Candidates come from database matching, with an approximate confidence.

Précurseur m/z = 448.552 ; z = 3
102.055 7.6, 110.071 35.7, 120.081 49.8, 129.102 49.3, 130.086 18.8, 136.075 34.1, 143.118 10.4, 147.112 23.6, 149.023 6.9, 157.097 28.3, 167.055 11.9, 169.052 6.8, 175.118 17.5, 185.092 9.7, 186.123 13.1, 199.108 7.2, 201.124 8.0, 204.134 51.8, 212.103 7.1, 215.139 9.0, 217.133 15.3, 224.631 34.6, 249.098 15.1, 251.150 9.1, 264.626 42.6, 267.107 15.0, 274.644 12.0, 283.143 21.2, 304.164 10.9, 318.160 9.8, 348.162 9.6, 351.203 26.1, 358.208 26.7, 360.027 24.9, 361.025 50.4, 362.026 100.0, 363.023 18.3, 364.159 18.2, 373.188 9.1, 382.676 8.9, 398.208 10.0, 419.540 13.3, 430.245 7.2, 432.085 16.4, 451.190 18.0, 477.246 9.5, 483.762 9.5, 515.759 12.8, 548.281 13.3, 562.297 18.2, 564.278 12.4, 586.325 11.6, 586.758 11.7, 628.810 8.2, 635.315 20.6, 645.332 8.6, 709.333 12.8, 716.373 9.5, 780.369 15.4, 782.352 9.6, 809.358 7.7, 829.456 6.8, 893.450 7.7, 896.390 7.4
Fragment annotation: 102.055 imm E | 110.071 imm H | 120.081 imm F | 129.102 y1-H2O+ | 130.086 y1-NH3+ | 147.112 y1+ | 157.097 a2+ | 185.092 b2+ | 186.123 y2-H2O+ | 204.134 y2+ | 224.631 y4++ | 318.160 b6++ | 351.203 y3+ | 364.159 int PEH | 382.676 b7-H2O++ | 419.540 y11+++ | 430.245 y4-H2O+ | 451.190 b4+ | 477.246 int PEHL | 483.762 y9-CH4SO++ | 515.759 y9++ | 548.281 int PEHLA | 562.297 y5+ | 564.278 b5+ | 628.810 y11++ | 635.315 b6+ | 645.332 y6-CH4SO+ | 709.333 y6+ | 716.373 y7-CH4SO+ | 780.369 y7+ | 782.352 b7+ | 829.456 y8-CH4SO+ | 893.450 y8+ | 896.390 b8+
Top candidate: SPEHLAM(ox)NPFGK
Confidence: confident
Share of listed intensity explained: 52%; Neutral mass: 1342.634 Da; Order not shown by the fragments: none

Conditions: The sample analysed here came from Marchantia polymorpha. The proteins had been digested by trypsin. Acquisition details: instrument Q Exactive Plus, fragmentation HCD.